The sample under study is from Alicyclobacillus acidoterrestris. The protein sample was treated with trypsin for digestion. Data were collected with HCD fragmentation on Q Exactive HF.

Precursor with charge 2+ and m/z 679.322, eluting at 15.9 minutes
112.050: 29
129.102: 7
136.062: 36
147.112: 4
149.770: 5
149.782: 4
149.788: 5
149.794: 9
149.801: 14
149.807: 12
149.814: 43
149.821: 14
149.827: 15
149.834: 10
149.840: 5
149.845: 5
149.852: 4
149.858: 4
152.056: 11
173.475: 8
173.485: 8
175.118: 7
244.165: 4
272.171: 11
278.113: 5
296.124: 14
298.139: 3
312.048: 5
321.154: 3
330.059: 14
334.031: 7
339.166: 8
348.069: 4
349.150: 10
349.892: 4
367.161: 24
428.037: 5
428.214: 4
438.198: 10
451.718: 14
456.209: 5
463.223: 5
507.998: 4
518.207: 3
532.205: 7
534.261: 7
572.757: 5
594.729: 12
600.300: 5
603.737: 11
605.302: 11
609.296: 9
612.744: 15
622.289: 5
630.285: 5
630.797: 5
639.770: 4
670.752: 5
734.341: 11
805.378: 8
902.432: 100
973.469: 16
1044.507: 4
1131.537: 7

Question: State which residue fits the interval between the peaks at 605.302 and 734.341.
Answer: With a residue mass of 129.043, glutamate (E) matches the gap of 129.039.

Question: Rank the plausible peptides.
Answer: EPSAAPAEAASSNR
Assignment confidence: very high, 99%
Runners-up: none found

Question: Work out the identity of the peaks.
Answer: 902.432 is y9; 367.161 is b4-18; 973.469 is y10; 451.718 is y9^2+; 296.124 is b3-18; 734.341 is y7; 605.302 is y6; 438.198 is b5-18; 805.378 is y8; 175.118 is y1; 1131.537 is y12; 534.261 is y5; 456.209 is b5; 463.223 is y4; 428.214 is a5; 1044.507 is y11; 298.139 is PAE internal

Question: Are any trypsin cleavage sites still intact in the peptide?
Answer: No site was missed.

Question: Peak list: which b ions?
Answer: b5.

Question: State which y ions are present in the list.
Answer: y1, y4, y5, y6, y7, y8, y9, y10, y11 and y12.

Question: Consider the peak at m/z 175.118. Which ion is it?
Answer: m/z: 175.118 | Ion: y1 | Description: the last residue (R), charge 1+